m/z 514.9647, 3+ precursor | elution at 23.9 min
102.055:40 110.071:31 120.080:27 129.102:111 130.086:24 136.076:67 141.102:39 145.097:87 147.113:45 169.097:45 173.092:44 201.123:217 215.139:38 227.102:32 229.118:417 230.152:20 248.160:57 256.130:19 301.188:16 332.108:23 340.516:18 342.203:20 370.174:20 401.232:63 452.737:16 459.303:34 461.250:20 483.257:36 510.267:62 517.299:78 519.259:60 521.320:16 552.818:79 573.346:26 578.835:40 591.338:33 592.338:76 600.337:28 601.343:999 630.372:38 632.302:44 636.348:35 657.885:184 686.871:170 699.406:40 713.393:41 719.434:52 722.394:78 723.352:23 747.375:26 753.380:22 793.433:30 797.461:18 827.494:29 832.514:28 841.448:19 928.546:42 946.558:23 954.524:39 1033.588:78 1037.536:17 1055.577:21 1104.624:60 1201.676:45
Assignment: VEIPASNLKTEITK [very strong, 99%]
Precursor mass error: +3.8 ppm
Matched intensity: 69%
Cleavages seen: 10 of 13
Protein match: Small ribosomal subunit protein uS8 (rpsH, F0RF06)
Location: 24-37
Specificity: one end was not made by the enzyme
Order taken from the database: V1-E2, T10-I12
Assignments: 601.343 y11++, 229.118 b2, 201.123 a2, 657.885 y12++, 129.102 y1-H2O, 552.818 y10++, 517.299 y9++, 1033.588 y9, 592.338 y11-H2O++, 401.232 y11+++, 1104.624 y10, 248.160 y2, 719.434 y6, 147.113 y1, 1201.676 y11, 169.097 int(PA), 928.546 y8-H2O, 102.055 imm(E), 141.102 int(PA-CO), 215.139 int(IT), 483.257 int(PASNL), 591.338 y5, 832.514 y7, 130.086 y1-NH3, 946.558 y8, 370.174 int(PASN), 342.203 b3, 230.152 y2-H2O, 256.130 int(PAS)

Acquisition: Species in the dataset: Cellulophaga lytica and Pseudosulfitobacter pseudonitzschiae. Experimental condition: material: cells from agar colonies; medium: RMAR agar (1.2% agar). Enzyme used for proteolysis: trypsin. Peptides were fragmented with HCD and the spectra were recorded on Orbitrap Exploris 480.